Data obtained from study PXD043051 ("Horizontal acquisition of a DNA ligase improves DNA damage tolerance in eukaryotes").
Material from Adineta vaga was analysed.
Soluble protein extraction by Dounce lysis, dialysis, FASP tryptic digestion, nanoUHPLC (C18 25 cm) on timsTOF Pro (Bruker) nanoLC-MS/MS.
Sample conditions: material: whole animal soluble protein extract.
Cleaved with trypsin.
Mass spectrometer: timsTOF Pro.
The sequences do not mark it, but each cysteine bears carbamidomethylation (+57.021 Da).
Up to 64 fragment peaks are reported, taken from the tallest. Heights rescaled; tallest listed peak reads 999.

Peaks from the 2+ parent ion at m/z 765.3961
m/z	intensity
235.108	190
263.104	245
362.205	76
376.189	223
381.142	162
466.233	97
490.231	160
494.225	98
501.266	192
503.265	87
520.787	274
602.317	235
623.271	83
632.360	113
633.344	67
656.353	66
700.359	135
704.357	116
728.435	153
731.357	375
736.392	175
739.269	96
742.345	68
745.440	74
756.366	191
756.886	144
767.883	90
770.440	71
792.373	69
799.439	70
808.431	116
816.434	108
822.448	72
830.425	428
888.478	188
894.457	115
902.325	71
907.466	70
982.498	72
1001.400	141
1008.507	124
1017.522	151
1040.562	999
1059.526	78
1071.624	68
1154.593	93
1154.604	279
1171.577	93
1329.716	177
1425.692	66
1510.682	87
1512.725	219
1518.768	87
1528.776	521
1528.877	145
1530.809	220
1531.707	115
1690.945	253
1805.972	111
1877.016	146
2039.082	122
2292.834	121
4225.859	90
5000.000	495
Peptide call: DFLNPIVETPADAK (prob. 99%)
PTMs: none | Chemical formula: C69H108N16O23 | Monoisotopic mass: 1528.7773 Da | Mass error: +0.2 ppm | Intensity explained: 38% | Backbone bonds with an ion: 7 of 13 | Measured neutral mass: 1528.778 Da
Annotated peaks: [(501.266, "y5"), (602.317, "y6"), (731.357, "y7"), (830.425, "y8"), (1040.562, "y10"), (520.787, "y10(2+)"), (1154.604, "y11"), (263.104, "b2"), (376.189, "b3"), (490.231, "b4"), (700.359, "b6"), (799.439, "b7"), (235.108, "a2"), (756.886, "prec-NH3(2+)")]